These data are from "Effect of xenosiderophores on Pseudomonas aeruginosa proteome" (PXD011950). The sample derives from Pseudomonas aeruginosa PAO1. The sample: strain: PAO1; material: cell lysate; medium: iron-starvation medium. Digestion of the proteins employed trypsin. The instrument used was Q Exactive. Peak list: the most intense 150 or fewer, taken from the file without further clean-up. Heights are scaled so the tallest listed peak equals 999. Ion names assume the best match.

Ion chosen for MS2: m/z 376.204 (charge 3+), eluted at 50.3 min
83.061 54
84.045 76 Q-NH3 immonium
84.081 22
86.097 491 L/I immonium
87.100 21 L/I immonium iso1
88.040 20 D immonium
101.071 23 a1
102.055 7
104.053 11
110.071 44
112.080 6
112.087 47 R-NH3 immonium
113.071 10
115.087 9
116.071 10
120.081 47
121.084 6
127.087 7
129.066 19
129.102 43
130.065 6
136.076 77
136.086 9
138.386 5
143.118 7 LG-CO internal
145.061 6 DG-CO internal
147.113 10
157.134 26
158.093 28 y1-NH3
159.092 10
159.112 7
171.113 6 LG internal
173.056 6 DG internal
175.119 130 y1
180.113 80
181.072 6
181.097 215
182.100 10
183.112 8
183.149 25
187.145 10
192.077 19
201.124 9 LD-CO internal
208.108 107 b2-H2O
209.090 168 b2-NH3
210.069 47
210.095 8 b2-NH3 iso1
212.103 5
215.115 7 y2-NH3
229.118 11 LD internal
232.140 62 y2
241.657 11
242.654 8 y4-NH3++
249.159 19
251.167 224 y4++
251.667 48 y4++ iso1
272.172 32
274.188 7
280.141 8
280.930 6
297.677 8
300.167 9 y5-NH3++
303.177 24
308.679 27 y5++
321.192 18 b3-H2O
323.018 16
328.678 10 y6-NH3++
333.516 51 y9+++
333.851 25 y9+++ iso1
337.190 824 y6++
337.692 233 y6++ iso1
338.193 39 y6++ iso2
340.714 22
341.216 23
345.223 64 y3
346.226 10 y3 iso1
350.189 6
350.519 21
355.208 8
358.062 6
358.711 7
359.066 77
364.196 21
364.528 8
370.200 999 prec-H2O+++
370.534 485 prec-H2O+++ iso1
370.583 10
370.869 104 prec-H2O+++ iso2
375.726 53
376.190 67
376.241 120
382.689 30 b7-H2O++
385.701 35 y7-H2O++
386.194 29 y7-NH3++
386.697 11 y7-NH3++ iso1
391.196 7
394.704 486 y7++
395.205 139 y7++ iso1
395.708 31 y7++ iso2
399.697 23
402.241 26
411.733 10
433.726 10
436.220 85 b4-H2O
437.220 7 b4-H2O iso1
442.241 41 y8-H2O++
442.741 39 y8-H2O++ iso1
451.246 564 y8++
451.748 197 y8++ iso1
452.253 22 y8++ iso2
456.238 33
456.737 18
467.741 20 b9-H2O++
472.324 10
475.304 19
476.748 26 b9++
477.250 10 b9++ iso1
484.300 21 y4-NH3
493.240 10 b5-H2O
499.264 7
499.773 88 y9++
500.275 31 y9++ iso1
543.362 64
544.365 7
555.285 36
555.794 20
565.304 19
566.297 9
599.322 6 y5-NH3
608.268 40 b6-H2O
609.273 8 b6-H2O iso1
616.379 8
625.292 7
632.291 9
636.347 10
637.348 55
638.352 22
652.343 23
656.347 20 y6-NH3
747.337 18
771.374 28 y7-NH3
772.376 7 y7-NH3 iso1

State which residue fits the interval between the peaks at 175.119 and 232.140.
The spacing of 57.021 matches glycine (G), whose residue mass is 57.021.

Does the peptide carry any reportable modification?
Nope.

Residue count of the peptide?
10 residues long.

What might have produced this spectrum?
{"QPLDGDRLGR": "firm"}